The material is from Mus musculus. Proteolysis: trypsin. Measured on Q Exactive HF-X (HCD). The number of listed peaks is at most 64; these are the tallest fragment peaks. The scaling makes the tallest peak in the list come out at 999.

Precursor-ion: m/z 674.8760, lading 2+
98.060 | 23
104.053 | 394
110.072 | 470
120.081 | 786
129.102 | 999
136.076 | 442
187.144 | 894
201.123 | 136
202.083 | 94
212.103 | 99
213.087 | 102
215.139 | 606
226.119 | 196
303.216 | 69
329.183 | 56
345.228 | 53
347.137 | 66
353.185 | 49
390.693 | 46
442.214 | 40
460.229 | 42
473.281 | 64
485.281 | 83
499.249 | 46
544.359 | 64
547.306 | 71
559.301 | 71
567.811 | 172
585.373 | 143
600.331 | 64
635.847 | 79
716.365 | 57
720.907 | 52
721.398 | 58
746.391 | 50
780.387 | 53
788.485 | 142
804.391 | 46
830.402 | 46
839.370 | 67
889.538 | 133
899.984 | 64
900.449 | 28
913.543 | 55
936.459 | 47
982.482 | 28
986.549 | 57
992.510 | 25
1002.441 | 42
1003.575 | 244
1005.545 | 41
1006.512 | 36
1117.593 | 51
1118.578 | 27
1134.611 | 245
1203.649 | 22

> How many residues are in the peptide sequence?
It has 11 residues.

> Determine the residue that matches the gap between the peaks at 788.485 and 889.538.
gap=101.053; residue=threonine (T); residue mass=101.048

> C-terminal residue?
Lysine, i.e. K.

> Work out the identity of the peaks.
303.216,y2
544.359,y4
788.485,y6
889.538,y7
1003.575,y8
1134.611,y9
567.811,y9 2+
215.139,b2
460.229,b4
129.102,y1-H2O
986.549,y8-NH3
1117.593,y9-NH3
559.301,y9-NH3 2+
442.214,b4-H2O
187.144,a2
329.183,internal NTI
347.137,internal MNT
104.053,imm. M

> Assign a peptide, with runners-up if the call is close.
TLMNTIMQLRK
P(correct): 0.99

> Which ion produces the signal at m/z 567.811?
The ion at m/z 567.811 is y9 2+, corresponding to the last 9 residues (MNTIMQLRK), charge 2+.

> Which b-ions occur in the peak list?
b2 and b4.

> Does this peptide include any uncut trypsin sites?
1 found, after R10.

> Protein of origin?
SWI/SNF-related matrix-associated actin-dependent regulator of chromatin subfamily A member 2 (Smarca2, Q6DIC0), residues 1009 to 1019; the same sequence is also encoded elsewhere (other genes: 1).